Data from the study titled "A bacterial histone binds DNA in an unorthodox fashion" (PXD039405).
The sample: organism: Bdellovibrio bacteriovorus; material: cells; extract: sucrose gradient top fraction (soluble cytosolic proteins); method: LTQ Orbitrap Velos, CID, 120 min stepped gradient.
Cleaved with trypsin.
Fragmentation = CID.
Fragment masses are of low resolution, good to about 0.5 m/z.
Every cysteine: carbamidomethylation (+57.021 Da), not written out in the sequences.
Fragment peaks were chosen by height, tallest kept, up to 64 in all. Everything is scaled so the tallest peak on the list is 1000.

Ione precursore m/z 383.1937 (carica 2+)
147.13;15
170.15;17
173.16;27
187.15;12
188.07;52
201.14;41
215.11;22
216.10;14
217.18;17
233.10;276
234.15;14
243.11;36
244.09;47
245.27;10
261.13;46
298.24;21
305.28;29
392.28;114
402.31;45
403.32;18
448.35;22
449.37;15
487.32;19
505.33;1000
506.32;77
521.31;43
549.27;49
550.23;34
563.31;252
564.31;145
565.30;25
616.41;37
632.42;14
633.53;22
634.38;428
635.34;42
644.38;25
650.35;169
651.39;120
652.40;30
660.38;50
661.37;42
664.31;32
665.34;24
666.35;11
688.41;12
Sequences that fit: {"MELSGTK": "98%"}
Mods: none
Molecular formula: C31H56N8O12S
Error: -1.3 ppm
Matched intensity: 58%
Bond coverage: 5 of 6
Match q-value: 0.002
Peak assignments:
147.13 → y1
233.10 → a2
243.11 → b2-H2O
261.13 → b2
305.28 → y3
392.28 → y4
505.33 → y5
506.32 → y5 isotope
616.41 → y6-H2O
634.38 → y6
635.34 → y6 isotope